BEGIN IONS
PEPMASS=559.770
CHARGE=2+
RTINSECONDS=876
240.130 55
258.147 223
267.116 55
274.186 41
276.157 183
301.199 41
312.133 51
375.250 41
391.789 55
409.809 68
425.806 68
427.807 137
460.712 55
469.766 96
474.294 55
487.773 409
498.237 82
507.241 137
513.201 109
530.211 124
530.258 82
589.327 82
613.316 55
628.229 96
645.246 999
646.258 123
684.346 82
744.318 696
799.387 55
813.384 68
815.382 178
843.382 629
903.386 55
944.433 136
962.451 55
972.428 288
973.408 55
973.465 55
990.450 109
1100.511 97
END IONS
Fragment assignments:
y2-H2O	258.147
y2	276.157
y4	474.294
b4-NH3	513.201
b4	530.211
y5	589.327
b5-NH3	628.229
b5	645.246
b6	744.318
y7-H2O	815.382
b7	843.382
y8-H2O	944.433
b8	972.428
Best match: REEDDVVEK, 99%
Mods: none; Molecular formula: C45H75N13O20; Theoretical neutral mass: 1117.5251 Da; Explained intensity: 63%; Bond coverage: 5 of 8; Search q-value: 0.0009; Stretches of unproven order: R1-D4

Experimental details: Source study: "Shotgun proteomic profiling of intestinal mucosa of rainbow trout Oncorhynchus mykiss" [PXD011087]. Derived from Oncorhynchus mykiss. Conditions of this sample: material: posterior intestinal mucosa; treatment: Yersinia ruckeri biotype 2 (A7959-11) bath exposure; time: 3 days post exposure; extract: FASP tryptic digest. Digestion: trypsin. Source instrument: TripleTOF 5600.